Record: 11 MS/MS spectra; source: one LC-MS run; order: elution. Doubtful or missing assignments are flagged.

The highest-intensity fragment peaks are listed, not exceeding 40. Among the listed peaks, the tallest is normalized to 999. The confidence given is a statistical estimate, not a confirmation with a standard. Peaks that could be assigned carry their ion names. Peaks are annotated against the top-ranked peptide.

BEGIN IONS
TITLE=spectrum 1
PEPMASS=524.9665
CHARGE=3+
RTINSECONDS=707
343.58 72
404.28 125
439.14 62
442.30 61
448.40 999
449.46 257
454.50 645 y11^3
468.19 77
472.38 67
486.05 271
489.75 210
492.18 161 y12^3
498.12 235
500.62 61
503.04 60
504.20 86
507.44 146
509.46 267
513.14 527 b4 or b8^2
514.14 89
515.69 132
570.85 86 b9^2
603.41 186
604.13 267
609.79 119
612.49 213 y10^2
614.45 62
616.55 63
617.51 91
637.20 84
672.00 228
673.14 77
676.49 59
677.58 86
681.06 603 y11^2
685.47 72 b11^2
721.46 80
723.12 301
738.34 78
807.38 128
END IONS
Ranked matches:
#1 VLHYRIDKDKTGK (0.65)
#2 other (0.35)

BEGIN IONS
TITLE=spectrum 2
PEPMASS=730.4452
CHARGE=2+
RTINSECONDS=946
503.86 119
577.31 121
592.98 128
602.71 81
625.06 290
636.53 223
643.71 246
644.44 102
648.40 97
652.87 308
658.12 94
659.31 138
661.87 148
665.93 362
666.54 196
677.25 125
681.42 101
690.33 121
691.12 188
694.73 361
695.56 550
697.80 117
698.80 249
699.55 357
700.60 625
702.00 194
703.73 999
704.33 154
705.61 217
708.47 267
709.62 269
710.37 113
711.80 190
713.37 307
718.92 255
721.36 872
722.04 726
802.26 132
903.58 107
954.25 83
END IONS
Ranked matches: no confident match

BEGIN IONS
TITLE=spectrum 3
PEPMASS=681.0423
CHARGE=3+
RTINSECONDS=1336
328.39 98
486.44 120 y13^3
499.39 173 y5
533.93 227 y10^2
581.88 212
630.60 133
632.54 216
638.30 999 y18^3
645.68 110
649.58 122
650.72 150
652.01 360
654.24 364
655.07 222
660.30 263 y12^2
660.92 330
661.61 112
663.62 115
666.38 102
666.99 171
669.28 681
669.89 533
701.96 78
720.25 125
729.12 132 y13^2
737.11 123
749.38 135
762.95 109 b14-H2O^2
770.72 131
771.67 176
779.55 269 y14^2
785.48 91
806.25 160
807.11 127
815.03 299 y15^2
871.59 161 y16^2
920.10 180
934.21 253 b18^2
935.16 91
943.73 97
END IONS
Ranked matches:
#1 EGLLATHPRPGQERPGVAR (0.98)
Chemical formula: C87H145N31O26; Monoisotopic mass: 2040.0977 Da; Explained intensity: 35%; Source protein: Microtubule-associated protein 1S (MAP1S, Q66K74); Protein positions: 485-503; Order taken from the database: G2-L3, P8-R9, P10-R14, P15-A18

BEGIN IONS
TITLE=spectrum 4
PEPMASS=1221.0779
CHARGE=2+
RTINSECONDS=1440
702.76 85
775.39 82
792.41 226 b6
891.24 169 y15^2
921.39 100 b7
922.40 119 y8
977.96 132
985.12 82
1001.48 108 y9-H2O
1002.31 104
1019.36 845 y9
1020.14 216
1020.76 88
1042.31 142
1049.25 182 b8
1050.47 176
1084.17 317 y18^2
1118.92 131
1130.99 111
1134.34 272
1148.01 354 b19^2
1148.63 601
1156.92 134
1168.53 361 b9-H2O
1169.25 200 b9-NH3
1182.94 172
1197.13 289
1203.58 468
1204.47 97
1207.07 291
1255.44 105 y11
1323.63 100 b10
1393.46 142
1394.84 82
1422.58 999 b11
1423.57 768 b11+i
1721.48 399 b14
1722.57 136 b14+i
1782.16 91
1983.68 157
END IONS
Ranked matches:
#1 HHEQEMEKHHVPSDFNVNVK (0.99)
Chemical formula: C105H157N33O33S; Monoisotopic mass: 2440.1342 Da; Explained intensity: 57%; Source protein: Keratin, type I cytoskeletal 23 (KRT23, Q9C075); Protein positions: 209-228; Order taken from the database: E3-E5, S13-D14, F15-V19

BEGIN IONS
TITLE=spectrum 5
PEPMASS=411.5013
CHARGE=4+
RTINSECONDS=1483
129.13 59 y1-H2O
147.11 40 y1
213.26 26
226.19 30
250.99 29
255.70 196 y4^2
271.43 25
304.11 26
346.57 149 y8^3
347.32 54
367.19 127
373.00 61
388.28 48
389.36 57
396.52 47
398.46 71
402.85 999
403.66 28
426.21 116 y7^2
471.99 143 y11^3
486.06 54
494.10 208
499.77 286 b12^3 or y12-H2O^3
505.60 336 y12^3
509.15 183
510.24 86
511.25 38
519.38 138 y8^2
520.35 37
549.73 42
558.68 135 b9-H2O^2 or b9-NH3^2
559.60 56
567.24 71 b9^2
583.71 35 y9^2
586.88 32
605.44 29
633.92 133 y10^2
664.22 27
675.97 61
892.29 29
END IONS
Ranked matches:
#1 KTFTKWVNKHLIK (0.99)
Chemical formula: C79H127N21O17; Monoisotopic mass: 1641.9719 Da; Explained intensity: 42%; Source protein: Plectin (PLEC, Q15149); Protein positions: 183-195; Order taken from the database: V7-K9, H10-I12

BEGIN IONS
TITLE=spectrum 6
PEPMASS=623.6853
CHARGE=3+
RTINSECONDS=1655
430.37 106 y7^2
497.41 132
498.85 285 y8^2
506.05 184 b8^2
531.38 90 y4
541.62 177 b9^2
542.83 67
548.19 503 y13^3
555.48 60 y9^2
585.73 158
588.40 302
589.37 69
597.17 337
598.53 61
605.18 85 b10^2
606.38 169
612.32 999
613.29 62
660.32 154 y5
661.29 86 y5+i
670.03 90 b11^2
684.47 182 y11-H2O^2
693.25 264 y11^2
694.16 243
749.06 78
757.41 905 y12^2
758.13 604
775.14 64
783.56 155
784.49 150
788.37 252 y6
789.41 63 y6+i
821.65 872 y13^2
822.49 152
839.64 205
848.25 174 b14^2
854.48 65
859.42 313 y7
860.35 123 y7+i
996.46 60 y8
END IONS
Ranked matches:
#1 NLKKEFLHAQEEVKR (0.99)
Chemical formula: C83H137N25O24; Monoisotopic mass: 1868.0268 Da; Explained intensity: 55%; Source protein: 26S proteasome regulatory subunit 6B (PSMC4, P43686); Protein positions: 67-81; Order taken from the database: N1-L2, E5-F6, E12-K14

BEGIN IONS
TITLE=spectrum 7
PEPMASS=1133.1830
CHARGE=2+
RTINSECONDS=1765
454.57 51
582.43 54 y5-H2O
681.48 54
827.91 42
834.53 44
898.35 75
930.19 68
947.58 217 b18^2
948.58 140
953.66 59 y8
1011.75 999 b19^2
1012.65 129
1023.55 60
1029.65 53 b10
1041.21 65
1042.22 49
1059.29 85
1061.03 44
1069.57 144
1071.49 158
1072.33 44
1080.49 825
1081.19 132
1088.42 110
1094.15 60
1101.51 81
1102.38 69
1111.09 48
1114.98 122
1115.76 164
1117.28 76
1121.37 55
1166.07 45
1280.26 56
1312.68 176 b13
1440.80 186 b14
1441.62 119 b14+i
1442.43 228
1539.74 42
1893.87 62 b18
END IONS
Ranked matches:
#1 AMSARAEAIKALVKPKEVKPK (0.90)
Chemical formula: C101H181N29O27S; Monoisotopic mass: 2264.3402 Da; Explained intensity: 36%; Source protein: Large ribosomal subunit protein eL29 (RPL29, P47914); Protein positions: 64-84; Order taken from the database: A1-K10, A11-V13, P15-V18, P20-K21

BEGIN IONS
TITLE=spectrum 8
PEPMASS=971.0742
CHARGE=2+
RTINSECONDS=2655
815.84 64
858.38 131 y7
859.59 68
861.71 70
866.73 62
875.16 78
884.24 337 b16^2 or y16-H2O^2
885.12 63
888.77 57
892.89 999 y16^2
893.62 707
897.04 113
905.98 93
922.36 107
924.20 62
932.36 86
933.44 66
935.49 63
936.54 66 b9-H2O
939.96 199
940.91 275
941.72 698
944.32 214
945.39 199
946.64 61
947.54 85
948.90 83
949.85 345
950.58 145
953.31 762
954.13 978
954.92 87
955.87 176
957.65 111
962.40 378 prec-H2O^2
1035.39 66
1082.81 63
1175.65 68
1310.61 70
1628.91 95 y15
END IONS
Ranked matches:
#1 RRLGLSTLGELKQNLSR (0.90)
Chemical formula: C82H149N29O25; Monoisotopic mass: 1940.1279 Da; Explained intensity: 24%; Source protein: Tumor protein D54 (TPD52L2, O43399); Protein positions: 79-95; Order taken from the database: L3-E10, L11-R17

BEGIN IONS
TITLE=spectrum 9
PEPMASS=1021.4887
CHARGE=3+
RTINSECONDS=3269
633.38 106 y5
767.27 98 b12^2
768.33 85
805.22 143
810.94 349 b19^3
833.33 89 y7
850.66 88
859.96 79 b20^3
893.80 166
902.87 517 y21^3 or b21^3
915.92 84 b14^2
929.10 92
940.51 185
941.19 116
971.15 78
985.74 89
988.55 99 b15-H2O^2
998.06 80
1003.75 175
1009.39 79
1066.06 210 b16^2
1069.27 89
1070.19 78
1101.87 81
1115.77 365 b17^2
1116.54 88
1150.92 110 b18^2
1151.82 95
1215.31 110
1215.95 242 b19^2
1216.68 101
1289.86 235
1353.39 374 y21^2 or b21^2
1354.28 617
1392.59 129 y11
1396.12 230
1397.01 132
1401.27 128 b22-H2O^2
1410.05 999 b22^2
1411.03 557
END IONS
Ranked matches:
#1 AREHFINYLTQC(+57.02)HC(+57.02)YHVAEFELPK (0.90)
Chemical formula: C138H200N38O38S2; Monoisotopic mass: 3061.4327 Da; Explained intensity: 51%; Source protein: Immunoglobulin-binding protein 1 (IGBP1, P78318); Protein positions: 105-128; Order taken from the database: A1-C12, Y15-H16, E21-L22, P23-K24

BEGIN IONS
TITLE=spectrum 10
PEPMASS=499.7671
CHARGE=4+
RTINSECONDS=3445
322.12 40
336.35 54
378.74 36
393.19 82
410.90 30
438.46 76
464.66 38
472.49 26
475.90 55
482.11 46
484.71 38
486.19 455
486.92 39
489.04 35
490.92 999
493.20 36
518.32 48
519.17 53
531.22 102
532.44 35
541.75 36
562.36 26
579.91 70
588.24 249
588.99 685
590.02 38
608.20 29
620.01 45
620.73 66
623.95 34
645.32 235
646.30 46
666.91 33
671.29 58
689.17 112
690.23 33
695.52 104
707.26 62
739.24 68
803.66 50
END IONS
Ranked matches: no reliable match

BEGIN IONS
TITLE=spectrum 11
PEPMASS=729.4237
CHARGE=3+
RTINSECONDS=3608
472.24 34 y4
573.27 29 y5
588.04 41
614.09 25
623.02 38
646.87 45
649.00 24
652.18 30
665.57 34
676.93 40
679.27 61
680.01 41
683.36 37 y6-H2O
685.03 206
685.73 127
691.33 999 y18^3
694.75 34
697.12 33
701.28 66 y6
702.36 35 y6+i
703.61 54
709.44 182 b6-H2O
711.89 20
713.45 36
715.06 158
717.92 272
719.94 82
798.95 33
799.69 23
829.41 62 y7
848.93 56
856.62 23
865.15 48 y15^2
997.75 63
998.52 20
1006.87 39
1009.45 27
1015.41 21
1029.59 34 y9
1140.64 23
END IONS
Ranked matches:
#1 DVSRLRSVLMSLKQTPLSR (0.90)
Chemical formula: C93H168N30O28S; Monoisotopic mass: 2185.2365 Da; Explained intensity: 47%; Source protein: Clathrin light chain B (CLTB, P09497); Protein positions: 211-229; Order taken from the database: V2-R4, L5-M10, S11-L12, P16-R19

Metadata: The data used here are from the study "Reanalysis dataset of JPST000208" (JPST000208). Species sampled: Homo sapiens. SILAC-labelled cell lysates (SW480 light, SW620 heavy) mixed, digested, separated by strong cation exchange fractionation followed by reversed-phase nanoLC-MS/MS with CID on an LTQ Orbitrap Velos. Conditions of this sample: material: cultured cells; health: colorectal cancer; mixed cell lines: SW480 (non-metastatic) and SW620 (metastatic). Protease: trypsin. Mass spectrometer: LTQ Orbitrap Velos. MS2 resolution: low (0.5 m/z tolerance).